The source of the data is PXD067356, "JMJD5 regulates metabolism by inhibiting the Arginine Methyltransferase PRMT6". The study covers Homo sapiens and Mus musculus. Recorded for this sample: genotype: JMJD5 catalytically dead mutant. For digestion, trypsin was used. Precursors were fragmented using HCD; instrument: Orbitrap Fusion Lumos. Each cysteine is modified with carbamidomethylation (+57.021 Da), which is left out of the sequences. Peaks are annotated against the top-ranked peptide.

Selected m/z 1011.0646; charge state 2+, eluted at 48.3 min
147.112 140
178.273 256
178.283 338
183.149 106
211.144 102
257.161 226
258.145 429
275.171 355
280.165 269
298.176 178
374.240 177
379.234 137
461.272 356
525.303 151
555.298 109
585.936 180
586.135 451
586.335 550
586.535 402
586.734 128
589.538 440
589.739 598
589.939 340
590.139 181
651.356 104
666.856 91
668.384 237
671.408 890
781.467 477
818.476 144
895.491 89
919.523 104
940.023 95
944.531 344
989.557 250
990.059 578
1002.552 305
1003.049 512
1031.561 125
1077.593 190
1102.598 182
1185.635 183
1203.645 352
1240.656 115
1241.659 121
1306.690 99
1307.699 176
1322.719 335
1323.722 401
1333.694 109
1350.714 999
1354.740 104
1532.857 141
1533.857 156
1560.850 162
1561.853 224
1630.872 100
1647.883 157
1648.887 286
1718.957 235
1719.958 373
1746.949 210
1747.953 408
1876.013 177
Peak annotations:
- 147.112: y1
- 275.171: y2
- 374.240: y3
- 461.272: y4
- 671.408: y6
- 818.476: y7
- 919.523: y8
- 1077.593: y10
- 1240.656: y11
- 555.298: b4
- 668.384: b5
- 781.467: b6
- 944.531: b7
- 1031.561: b8
- 1102.598: b9
- 1203.645: b10
- 1350.714: b11
- 1560.850: b13
- 1647.883: b14
- 1746.949: b15
- 257.161: y2-H2O
- 258.145: y2-NH3
- 651.356: b5-NH3
- 1185.635: b10-H2O
- 1333.694: b11-NH3
- 666.856: b11-H2O(2+)
- 1322.719: a11
- 1532.857: a13
- 1718.957: a15
- 1002.552: precursor-NH3(2+)
- 183.149: int. PL-CO
- 211.144: int. PL
- 280.165: int. PLS-H2O
- 298.176: int. PLS
- 525.303: int. PLSVQ
- 1003.049: precursor-NH3(2+)+i
- 1241.659: y11+i
- 1323.722: a11+i
- 1533.857: a13+i
- 1561.853: b13+i
- 1648.887: b14+i
- 1719.958: a15+i
- 1747.953: b15+i
Plausible peptides:
1. [+43.0058]-NRQILLYSATFPLSVQK, 25%
2. something else, 75%